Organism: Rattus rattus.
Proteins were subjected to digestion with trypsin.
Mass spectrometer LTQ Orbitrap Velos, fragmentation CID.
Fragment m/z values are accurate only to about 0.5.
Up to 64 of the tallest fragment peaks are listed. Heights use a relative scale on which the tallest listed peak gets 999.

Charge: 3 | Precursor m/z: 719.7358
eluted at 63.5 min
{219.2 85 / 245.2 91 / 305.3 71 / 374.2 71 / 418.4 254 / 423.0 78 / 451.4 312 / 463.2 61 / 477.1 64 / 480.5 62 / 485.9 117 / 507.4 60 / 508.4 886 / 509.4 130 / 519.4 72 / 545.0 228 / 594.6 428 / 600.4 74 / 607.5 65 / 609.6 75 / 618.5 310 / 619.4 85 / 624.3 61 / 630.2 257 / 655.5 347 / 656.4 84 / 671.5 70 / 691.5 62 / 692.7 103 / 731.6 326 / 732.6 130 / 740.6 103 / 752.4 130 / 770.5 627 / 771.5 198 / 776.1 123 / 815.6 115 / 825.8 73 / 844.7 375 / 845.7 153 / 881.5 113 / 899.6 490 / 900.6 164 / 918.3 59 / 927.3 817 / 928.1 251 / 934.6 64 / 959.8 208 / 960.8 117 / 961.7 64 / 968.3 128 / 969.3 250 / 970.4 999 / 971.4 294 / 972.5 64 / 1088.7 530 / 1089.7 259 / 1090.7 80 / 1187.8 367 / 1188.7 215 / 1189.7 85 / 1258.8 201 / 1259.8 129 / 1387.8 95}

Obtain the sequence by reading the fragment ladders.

The neutral mass of the precursor (m/z 719.7358, 3+) is 2156.186 Da.

y ions read from the C-terminal end; the starting point is water plus a proton (19.018):
y1 451.4: +432.4 = K(+304.21)
y2 508.4: +57.0 = G
y3 655.5: +147.1 = a mass that would fit F, or M(+15.99)
y4 770.5: +115.0 = D
y5 899.6: +129.1 = E
y6 970.4: +70.8 = A
Whole peptide (MH+) minus the last y ion: 1186.8 = unidentified residues

Stepping through the b ions from the N-terminus, beginning from a proton (1.007):
b1 418.4: +417.4 = L/I with the terminal +304.21
b2 519.4: +101.0 = T
b3 618.5: +99.1 = V
b4 731.6: +113.1 = L/I
b5 844.7: +113.1 = L/I
b6 959.8: +115.1 = D
b7 1088.7: +128.9 = E
b8 1187.8: +99.1 = V
b9 1258.8: +71.0 = A
b10 1387.8: +129.0 = E

Putting the steps together: [+304.2054]-LTVLLDEVAED[gap 147.1]GK[+304.2054]. This is not a full sequence. Read L as L or I.

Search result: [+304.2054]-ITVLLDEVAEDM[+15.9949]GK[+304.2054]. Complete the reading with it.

Gap 147.1 -> M[+15.9949] (147.035)
The whole peptide comes to 2156.186 Da, against 2156.186 measured.

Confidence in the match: high, 99%
Interpreted peaks:
418.4 → b1
423.0 → b5(2+)
451.4 → y1
480.5 → b6(2+)
485.9 → y6(2+)
508.4 → y2
509.4 → y2 isotope
519.4 → b2
545.0 → b7(2+)
594.6 → b8(2+)
618.5 → b3
619.4 → b3 isotope
630.2 → b9(2+)
655.5 → y3
656.4 → y3 isotope
731.6 → b4
732.6 → b4 isotope
752.4 → b11(2+) or y4-H2O
770.5 → y4
771.5 → y4 isotope
825.8 → b12(2+)
844.7 → b5
845.7 → b5 isotope
881.5 → y5-H2O
899.6 → y5
900.6 → y5 isotope
959.8 → b6
960.8 → b6 isotope
970.4 → y6
971.4 → y6 isotope
1088.7 → b7
1089.7 → b7 isotope
1187.8 → b8
1188.7 → b8 isotope
1258.8 → b9
1259.8 → b9 isotope
1387.8 → b10